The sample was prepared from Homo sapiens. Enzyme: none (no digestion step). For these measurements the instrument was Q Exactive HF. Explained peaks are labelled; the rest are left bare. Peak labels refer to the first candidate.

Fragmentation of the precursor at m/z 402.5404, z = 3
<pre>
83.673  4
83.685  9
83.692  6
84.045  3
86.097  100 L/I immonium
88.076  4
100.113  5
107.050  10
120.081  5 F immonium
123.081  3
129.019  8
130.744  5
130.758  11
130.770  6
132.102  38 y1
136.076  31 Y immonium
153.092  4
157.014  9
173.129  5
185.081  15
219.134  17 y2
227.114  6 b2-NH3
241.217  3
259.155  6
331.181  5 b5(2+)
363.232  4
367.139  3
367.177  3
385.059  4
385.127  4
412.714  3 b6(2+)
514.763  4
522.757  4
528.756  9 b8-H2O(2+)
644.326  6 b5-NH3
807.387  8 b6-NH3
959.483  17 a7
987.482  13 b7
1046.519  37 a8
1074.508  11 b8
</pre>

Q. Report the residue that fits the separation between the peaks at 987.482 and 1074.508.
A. Subtraction gives 87.026, which matches the residue mass of serine (S) (87.032).

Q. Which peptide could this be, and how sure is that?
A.
1. SRFNRYYSL (confidence 0.99)

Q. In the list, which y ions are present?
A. y1 and y2.

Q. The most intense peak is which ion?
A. The peak at m/z 86.097 comes from L/I immonium, that is, the immonium ion of leucine or isoleucine.